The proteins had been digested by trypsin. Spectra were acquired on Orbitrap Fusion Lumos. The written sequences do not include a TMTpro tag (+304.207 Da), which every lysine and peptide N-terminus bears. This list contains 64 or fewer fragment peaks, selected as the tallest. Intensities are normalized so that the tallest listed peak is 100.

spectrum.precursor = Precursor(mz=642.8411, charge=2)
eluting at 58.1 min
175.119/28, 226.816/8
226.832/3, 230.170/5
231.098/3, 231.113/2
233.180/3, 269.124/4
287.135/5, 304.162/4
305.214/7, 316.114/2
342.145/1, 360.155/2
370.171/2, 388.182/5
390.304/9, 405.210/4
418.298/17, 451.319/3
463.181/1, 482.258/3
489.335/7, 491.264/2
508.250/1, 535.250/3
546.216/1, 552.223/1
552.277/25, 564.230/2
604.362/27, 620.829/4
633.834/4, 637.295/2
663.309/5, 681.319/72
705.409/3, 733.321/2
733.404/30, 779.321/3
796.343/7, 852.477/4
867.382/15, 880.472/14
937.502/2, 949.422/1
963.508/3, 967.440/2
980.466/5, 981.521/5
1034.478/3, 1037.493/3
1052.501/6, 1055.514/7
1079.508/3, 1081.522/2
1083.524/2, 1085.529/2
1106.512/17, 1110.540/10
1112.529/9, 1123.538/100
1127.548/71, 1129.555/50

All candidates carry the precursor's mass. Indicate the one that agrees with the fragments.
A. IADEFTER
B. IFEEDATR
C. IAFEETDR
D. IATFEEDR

A, which is IADEFTER. Compare the matched b and y ions: 13 for A, 3 for B, 5 for C and 5 for D.

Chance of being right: 99%
Fragment ions: 175.119 y1; 231.098 internal-TE; 287.135 y2-NH3; 304.162 y2; 305.214 tag ion; 316.114 internal-ADE; 388.182 y3-NH3; 390.304 a1; 405.210 y3; 418.298 b1; 463.181 internal-ADEF; 489.335 b2; 535.250 y4-NH3; 552.277 y4; 604.362 b3; 633.834 prec-H2O²⁺; 663.309 y5-H2O; 681.319 y5; 705.409 a4; 733.404 b4; 779.321 y6-NH3; 796.343 y6; 852.477 a5; 867.382 y7; 880.472 b5; 963.508 b6-H2O; 981.521 b6